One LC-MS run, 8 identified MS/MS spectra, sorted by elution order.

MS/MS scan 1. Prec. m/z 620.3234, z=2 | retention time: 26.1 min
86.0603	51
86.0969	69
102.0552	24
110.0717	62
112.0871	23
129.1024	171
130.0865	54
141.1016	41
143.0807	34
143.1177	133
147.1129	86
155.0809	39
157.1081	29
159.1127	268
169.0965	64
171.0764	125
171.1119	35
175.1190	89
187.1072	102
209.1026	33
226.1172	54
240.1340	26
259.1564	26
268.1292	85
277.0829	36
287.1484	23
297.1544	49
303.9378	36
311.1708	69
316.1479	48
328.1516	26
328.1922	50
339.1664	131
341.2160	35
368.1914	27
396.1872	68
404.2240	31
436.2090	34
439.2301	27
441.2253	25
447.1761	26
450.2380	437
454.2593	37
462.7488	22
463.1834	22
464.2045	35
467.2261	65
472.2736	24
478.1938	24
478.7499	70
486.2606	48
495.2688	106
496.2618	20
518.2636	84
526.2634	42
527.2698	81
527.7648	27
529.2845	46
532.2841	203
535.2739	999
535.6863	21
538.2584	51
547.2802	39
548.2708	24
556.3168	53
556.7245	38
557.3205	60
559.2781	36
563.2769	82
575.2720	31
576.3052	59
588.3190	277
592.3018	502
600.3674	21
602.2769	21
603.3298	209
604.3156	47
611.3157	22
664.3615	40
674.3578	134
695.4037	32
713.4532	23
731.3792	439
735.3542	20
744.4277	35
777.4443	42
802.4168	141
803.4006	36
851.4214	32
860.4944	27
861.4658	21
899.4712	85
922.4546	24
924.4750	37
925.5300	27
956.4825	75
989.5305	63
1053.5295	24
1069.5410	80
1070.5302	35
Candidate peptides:
1. SVEM(ox)LKEM(ox)IK | 0.90
Formula: C52H94N12O18S2
Bond coverage: 5 of 9
Taxon: Mus musculus
Ion assignments:
  588.3190 p-CH4SO++
  159.1127 a2+
  129.1024 y1-H2O+
  495.2688 y8-CH4SO++
  187.1072 b2+
  147.1129 y1+
  518.2636 y4-H2O+
  527.2698 y8++
  86.0969 immonium L/I
  169.0965 b2-H2O+
  989.5305 y8-CH4SO+
  130.0865 y1-NH3+
  538.2584 b9-H2O++
  316.1479 b3+
  777.4443 y6+
  664.3615 y5+
  924.4750 y7+
  1053.5295 y8+
  102.0552 immonium E
  472.2736 y4-CH4SO+
  713.4532 y6-CH4SO+
  462.7488 y7++
  463.1834 b4+
  611.3157 p-H2O++
  600.3674 y5-CH4SO+

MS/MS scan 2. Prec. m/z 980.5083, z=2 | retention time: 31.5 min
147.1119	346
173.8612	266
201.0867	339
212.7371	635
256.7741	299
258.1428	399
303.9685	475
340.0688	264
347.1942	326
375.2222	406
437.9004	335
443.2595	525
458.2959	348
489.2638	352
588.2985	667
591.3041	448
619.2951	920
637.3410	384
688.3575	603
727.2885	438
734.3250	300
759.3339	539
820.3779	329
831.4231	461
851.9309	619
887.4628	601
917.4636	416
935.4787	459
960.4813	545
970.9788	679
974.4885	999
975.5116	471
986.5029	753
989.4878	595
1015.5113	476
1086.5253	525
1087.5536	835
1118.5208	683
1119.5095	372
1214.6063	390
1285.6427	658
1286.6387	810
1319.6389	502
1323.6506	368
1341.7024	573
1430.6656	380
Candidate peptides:
1. KEHGGKYTVILDNAVC(cam)R | 0.90
Formula: C84H138N26O26S
Bond coverage: 5 of 16
Taxon: Mus musculus
Ion assignments:
  619.2951 y5+
  851.9309 y15++
  1341.7024 b12+
  960.4813 y8+
  258.1428 b2+
  637.3410 b6+
  1323.6506 y11+
  734.3250 y6+

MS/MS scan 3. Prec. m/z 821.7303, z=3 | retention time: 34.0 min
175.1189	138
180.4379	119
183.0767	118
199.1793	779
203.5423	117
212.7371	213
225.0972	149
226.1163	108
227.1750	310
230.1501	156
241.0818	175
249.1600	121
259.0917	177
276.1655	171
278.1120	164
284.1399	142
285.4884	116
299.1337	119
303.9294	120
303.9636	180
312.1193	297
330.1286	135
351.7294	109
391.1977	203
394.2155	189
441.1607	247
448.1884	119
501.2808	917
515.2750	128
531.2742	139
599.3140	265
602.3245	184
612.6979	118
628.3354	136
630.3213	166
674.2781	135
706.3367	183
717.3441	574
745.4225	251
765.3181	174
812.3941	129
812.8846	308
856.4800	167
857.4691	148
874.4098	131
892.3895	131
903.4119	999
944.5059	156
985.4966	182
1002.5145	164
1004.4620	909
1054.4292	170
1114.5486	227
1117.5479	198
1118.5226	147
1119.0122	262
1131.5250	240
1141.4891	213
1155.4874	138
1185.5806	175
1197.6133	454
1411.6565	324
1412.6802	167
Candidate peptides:
1. IISANGC(cam)KVDNSSLTGESEPQTR | 0.90
Formula: C99H167N31O40S
Bond coverage: 10 of 22
Taxon: Mus musculus
Ion assignments:
  903.4119 y8+
  501.2808 y4+
  1004.4620 y9+
  199.1793 a2+
  717.3441 y6+
  227.1750 b2+
  1119.0122 y21++
  1117.5479 y10+
  276.1655 y2+
  630.3213 y5+
  175.1189 y1+
  874.4098 y16++

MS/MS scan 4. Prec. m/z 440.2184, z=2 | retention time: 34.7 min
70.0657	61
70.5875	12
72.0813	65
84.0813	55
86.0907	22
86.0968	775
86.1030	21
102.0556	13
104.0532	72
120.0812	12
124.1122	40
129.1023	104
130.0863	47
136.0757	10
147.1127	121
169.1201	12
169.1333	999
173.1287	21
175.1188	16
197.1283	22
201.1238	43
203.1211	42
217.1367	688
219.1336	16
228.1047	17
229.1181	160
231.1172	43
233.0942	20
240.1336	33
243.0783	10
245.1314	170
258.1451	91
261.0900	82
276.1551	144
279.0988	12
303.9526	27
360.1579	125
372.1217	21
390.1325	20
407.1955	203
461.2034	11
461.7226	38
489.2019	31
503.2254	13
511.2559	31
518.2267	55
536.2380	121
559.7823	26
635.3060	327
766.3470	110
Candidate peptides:
1. LMVEMEK | 0.99
Formula: C37H66N8O12S2
Bond coverage: 6 of 6
Taxon: Mus musculus
Ion assignments:
  86.0968 immonium L/I
  217.1367 a2+
  635.3060 y5+
  407.1955 y3+
  245.1314 b2+
  229.1181 int(VE)
  276.1551 y2+
  360.1579 int(MVE)
  536.2380 y4+
  147.1127 y1+
  766.3470 y6+
  129.1023 y1-H2O+
  258.1451 y2-H2O+
  261.0900 int(EM)
  104.0532 immonium M
  72.0813 immonium V
  84.0813 immonium K-NH3
  518.2267 y4-H2O+
  130.0863 y1-NH3+
  201.1238 int(VE-CO)
  231.1172 int(MV)
  203.1211 int(MV-CO)
  489.2019 int(VEME)
  372.1217 int(EME-H2O)
  233.0942 int(EM-CO)
  390.1325 int(EME)
  102.0556 immonium E
  243.0783 int(EM-H2O)

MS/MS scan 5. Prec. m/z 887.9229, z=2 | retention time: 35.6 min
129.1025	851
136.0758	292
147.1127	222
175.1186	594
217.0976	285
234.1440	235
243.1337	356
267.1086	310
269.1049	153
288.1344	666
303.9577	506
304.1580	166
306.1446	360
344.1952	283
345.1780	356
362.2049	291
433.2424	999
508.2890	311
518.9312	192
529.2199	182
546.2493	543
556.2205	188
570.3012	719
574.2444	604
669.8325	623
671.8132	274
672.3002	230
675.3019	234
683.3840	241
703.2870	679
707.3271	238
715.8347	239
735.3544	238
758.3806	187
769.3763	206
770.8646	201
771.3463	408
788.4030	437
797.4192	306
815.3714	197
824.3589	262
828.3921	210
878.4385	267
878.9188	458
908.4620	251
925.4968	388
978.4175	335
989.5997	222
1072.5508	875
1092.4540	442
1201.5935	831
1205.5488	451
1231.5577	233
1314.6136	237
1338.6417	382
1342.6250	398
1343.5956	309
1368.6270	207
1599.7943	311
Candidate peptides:
1. FSAMHEFQNLHAQSK | 0.99
Formula: C78H115N23O23S
Bond coverage: 13 of 14
Taxon: Mus musculus
Ion assignments:
  433.2424 y4+
  1072.5508 y9+
  129.1025 y1-H2O+
  1201.5935 y10+
  570.3012 y5+
  703.2870 b6+
  288.1344 b3-H2O+
  669.8325 y11++
  574.2444 b5+
  546.2493 a5+
  878.9188 p-H2O++
  1205.5488 b10+
  1092.4540 b9+
  771.3463 b13++
  1342.6250 b11+
  925.4968 y8+
  1338.6417 y11+
  306.1446 b3+
  345.1780 y3-NH3+
  978.4175 b8+
  267.1086 int(HE)
  797.4192 y7+
  362.2049 y3+
  217.0976 b2-H2O+
  344.1952 y3-H2O+
  671.8132 b11++
  908.4620 y8-NH3+
  683.3840 y6+
  735.3544 y12++
  707.3271 b12++
  1314.6136 a11+
  234.1440 y2+
  147.1127 y1+
  770.8646 y13++
  269.1049 int(MH)

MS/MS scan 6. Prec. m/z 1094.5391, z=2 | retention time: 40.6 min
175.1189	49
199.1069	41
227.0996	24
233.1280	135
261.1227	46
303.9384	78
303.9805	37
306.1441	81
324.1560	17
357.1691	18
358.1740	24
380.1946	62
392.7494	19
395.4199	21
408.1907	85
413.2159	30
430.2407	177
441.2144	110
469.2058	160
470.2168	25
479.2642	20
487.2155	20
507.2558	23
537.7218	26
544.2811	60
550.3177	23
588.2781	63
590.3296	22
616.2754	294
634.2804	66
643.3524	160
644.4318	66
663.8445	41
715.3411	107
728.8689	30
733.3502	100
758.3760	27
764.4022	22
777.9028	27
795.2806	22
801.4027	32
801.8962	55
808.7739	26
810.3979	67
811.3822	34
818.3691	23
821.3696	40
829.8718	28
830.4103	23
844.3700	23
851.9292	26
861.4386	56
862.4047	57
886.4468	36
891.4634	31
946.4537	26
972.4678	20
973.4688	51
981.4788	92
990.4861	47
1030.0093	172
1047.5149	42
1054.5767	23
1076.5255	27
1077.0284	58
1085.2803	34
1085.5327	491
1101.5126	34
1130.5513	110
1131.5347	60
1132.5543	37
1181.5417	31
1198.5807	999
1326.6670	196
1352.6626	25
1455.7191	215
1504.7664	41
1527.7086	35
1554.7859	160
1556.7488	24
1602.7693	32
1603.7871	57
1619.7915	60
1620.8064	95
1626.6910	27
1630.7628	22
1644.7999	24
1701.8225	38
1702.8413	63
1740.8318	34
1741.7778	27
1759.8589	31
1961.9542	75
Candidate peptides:
1. EPPYFVEKPQSQDVNPGTR | 0.99
Formula: C97H146N26O32
Bond coverage: 16 of 18
Taxon: Mus musculus
Ion assignments:
  1198.5807 y11+
  1085.5327 p-H2O++
  616.2754 b5-H2O+
  1455.7191 y13+
  1326.6670 y12+
  430.2407 y4+
  1030.0093 y18++
  643.3524 y6+
  1554.7859 y14+
  469.2058 b4-H2O+
  233.1280 int(PY-CO)
  715.3411 b6-H2O+
  733.3502 b6+
  981.4788 y17++
  408.1907 int(PYF)
  306.1441 b3-H2O+
  1961.9542 y17+
  634.2804 b5+
  544.2811 y5+
  862.4047 b7+
  973.4688 y9+
  175.1189 y1+
  990.4861 b8+
  261.1227 int(PY)
  199.1069 a2+
  663.8445 y12++
  1701.8225 y15+
  886.4468 y8+
  1527.7086 b13-H2O+
  1740.8318 b15-H2O+
  1101.5126 y10+
  1181.5417 y11-NH3+
  413.2159 y4-NH3+
  777.9028 y14++
  1741.7778 b15-NH3+
  758.3760 y7+
  227.0996 b2+
  1644.7999 b14+
  358.1740 int(PPY)
  507.2558 int(PYFV)
  487.2155 b4+
  972.4678 b8-H2O+
  324.1560 b3+

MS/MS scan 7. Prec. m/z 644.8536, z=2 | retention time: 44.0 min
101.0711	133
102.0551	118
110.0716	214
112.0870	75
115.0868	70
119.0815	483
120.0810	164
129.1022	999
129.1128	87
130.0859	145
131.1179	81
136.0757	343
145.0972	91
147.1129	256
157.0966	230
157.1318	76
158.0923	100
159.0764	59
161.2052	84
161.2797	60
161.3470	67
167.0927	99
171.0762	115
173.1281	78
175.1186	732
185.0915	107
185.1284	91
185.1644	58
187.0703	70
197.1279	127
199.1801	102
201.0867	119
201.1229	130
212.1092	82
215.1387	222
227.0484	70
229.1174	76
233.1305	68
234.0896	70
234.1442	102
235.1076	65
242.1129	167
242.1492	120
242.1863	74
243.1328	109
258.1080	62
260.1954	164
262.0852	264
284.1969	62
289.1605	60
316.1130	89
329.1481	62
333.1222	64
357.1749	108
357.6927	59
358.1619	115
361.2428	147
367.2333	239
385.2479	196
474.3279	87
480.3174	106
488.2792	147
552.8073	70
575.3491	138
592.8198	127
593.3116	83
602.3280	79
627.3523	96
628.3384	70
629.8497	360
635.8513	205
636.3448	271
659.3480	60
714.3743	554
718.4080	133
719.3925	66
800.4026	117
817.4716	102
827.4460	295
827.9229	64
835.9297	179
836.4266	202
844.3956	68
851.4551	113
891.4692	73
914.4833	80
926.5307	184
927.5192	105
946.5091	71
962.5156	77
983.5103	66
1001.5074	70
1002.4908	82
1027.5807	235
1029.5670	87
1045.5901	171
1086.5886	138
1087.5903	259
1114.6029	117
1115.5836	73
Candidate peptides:
1. SPPRFELSSLR | 0.99
Formula: C57H93N17O17
Bond coverage: 7 of 10
Taxon: Mus musculus
Ion assignments:
  175.1186 y1+
  827.4460 b7+
  636.3448 p-NH3++
  1087.5903 y9-NH3+
  157.0966 a2+
  635.8513 p-H2O++
  120.0810 immonium F
  575.3491 y5+
  1086.5886 y9-H2O+
  592.8198 y10-NH3++
  102.0551 immonium E
  1114.6029 b10+
  851.4551 y7+
  185.0915 b2+
  158.0923 y1-NH3+
  129.1128 immonium R
  914.4833 b8+
  112.0870 immonium R-NH3
  552.8073 y9++
  1001.5074 b9+
  983.5103 b9-H2O+

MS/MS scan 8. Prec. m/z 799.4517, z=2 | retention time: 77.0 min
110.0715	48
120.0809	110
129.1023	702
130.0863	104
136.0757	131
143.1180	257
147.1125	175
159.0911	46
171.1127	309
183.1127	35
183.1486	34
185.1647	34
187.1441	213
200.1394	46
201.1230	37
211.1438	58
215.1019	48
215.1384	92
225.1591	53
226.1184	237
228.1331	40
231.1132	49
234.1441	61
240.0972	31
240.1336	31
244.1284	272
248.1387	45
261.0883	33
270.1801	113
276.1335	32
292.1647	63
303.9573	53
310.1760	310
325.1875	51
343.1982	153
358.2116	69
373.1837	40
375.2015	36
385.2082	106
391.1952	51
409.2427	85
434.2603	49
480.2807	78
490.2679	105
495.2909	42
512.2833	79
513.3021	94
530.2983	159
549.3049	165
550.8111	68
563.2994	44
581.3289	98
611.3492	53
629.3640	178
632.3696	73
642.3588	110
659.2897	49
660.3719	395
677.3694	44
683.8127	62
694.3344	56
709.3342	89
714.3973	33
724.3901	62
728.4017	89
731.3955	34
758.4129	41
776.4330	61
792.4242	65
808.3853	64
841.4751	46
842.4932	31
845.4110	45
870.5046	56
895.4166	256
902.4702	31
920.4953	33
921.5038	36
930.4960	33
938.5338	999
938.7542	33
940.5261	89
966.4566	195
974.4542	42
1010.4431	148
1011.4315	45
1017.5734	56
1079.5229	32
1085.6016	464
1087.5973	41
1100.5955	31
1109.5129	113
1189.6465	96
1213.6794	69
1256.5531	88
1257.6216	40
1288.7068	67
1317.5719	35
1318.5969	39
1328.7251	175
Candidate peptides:
1. GLVDKFPLFTAVYK | 0.99
Formula: C79H120N16O19
Bond coverage: 12 of 13
Taxon: Mus musculus
Ion assignments:
  938.5338 y8+
  129.1023 y1-H2O+
  1085.6016 y9+
  660.3719 b6+
  310.1760 y2+
  171.1127 b2+
  244.1284 int(DK)
  143.1180 a2+
  629.3640 int(PLFTAV)
  1328.7251 y11+
  147.1125 y1+
  530.2983 int(PLFTA)
  136.0757 immonium Y
  270.1801 b3+
  120.0809 immonium F
  642.3588 b6-H2O+
  385.2082 b4+
  130.0863 y1-NH3+
  581.3289 y5+
  1189.6465 b11+
  513.3021 b5+
  728.4017 y6+
  409.2427 y3+
  480.2807 y4+
  1213.6794 y10+
  358.2116 int(FPL)
  550.8111 b10-H2O++
  292.1647 y2-H2O+
  211.1438 int(PL)
  1017.5734 b9+
  870.5046 b8+
  391.1952 int(DKF)
  215.1019 int(VD)
  841.4751 y7+
  495.2909 b5-H2O+
  921.5038 y8-NH3+
  183.1486 int(PL-CO)
  714.3973 y12++
Another precursor seems to contribute: TIQFVDWC(cam)PTGFK [z=2] - b2+ 215.1384, b3+ 343.1982, b4+ 490.2679, y5+ 549.3049, y6+ 709.3342, y7+ 895.4166, y8+ 1010.4431, y9+ 1109.5129

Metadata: Source organism: Mus musculus. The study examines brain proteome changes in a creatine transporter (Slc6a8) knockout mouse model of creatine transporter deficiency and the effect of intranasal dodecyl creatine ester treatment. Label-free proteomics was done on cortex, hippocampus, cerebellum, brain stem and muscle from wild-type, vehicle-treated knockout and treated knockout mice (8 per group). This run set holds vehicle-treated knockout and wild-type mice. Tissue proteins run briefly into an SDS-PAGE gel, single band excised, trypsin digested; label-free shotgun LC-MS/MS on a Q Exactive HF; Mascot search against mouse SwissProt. The protease used was trypsin. Mass spectrometer: Q Exactive HF. Fragmentation method: HCD.